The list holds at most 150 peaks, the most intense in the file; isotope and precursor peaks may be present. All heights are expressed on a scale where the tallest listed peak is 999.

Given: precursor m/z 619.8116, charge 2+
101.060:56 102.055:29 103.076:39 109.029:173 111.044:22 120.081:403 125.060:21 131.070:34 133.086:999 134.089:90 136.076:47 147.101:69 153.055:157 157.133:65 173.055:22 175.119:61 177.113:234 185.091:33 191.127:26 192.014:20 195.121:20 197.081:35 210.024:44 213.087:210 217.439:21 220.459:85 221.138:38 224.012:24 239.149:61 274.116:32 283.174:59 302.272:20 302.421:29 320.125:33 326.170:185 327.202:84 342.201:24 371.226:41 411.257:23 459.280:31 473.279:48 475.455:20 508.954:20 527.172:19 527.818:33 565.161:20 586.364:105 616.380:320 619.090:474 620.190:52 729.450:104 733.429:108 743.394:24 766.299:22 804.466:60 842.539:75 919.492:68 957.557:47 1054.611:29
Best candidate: DGFDAFLANLR [very strong, 99%]
Molecular formula: C56H83N15O17 | Precursor mass error: -0.4 ppm | Matched intensity: 17% | Bonds covered: 7 of 10 | Stretches of unproven order: D1-G2, A8-L10
Fragment matches:
| m/z | ion |
|---|---|
| 175.119 | y1+ |
| 473.279 | y4+ |
| 586.364 | y5+ |
| 733.429 | y6+ |
| 804.466 | y7+ |
| 919.492 | y8+ |
| 173.055 | b2+ |
| 320.125 | b3+ |
| 120.081 | F immonium |

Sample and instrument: Digestion protease: trypsin. The instrument was Orbitrap Fusion. Peaks come from MaxQuant's processed lists, in which most multiply charged fragments are given as 1+.